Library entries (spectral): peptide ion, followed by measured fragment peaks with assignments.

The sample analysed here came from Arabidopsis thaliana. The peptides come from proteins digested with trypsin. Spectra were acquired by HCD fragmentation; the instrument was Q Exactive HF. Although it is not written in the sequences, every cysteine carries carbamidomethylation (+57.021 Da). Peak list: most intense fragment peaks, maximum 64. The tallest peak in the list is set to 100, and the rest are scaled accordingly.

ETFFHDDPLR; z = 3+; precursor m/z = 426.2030
120.081 [100] "immonium F"
738.382 [74]
385.255 [70] "y3"
552.303 [41]
376.688 [41] "y6^2"
141.102 [32]
140.071 [29]
615.309 [27] "y5"
110.072 [24] "immonium H"
285.134 [23] "internal FH"
272.175 [22]
450.222 [19] "y7^2"
185.092 [18]
175.119 [18] "y1"
423.260 [15]
479.192 [15]
260.197 [15]
159.092 [13]
147.113 [13]
170.060 [12]
366.908 [12]
293.112 [12]
515.187 [12] "internal FHDD"
316.130 [12]
368.120 [11] "internal HDD"
752.365 [11] "y6"
300.170 [11]
534.294 [11]
523.754 [10] "y8^2"
129.102 [10]
500.282 [10] "y4"
267.150 [9]
301.974 [8]
221.129 [8]
132.081 [8]
187.086 [8]
130.086 [7]
213.087 [7] "b2-H2O"
288.202 [6] "y2"
257.140 [6] "internal FH-CO"
268.107 [6]
662.258 [5]
167.082 [5]
432.201 [5] "internal FFH"
592.278 [5]
253.094 [5] "internal HD"
102.055 [5] "a1"
314.147 [5]
130.065 [5]
193.132 [5] "y3^2"
103.055 [3]
249.159 [2]
195.076 [2]
564.283 [2]
301.932 [2]
203.101 [2] "a2"
212.118 [2]
738.231 [2]
225.098 [2] "internal HD-CO"
168.065 [2]
217.136 [2]
136.075 [2]
166.061 [2]
400.162 [2] "internal FHD"
How sure: 99%